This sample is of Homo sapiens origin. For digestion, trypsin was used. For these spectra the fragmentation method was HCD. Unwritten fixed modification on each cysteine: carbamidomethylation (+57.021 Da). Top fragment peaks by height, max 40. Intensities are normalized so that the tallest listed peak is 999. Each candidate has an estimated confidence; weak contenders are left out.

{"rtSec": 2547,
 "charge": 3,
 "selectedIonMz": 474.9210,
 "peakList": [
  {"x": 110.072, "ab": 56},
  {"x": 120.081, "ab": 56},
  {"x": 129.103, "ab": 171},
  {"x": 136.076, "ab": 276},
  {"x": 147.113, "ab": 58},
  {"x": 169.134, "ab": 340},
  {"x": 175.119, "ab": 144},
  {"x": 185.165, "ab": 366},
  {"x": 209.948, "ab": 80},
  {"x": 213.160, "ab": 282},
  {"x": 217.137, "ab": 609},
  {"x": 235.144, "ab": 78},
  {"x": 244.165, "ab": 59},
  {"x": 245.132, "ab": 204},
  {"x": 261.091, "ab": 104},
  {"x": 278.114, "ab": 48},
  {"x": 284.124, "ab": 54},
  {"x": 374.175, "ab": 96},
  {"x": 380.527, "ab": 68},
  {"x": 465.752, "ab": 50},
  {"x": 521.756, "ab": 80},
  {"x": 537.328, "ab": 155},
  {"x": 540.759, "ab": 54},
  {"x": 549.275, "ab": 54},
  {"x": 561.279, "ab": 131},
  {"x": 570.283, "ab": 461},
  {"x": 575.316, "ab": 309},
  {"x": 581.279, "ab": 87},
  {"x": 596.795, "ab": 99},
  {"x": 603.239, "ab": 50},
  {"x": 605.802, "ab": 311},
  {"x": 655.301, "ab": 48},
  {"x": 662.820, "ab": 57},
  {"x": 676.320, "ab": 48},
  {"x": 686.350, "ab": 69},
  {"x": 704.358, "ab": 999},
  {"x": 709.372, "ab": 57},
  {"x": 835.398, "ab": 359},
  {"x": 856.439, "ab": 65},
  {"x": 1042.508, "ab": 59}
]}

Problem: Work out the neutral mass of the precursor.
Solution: In daltons, 1421.741, from (m/z − 1.00728) × 3.

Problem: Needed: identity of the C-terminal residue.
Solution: It is lysine (K).

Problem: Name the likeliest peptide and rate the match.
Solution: VLAPGEFGN(deam)HRPK
P(correct): 99%

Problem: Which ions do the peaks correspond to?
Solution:
- y10++, 570.283
- a2, 185.165
- y11++, 605.802
- b2, 213.160
- y1-H2O, 129.103
- y4, 537.328
- y10-H2O++, 561.279
- y11-H2O++, 596.795
- y9++, 521.756
- y10+++, 380.527
- y7, 856.439
- y2, 244.165
- y9, 1042.508
- y1, 147.113
- y6, 709.372
- imm(F), 120.081
- imm(H), 110.072
- internal-PGE, 284.124
- internal-PGEFGN(deam), 603.239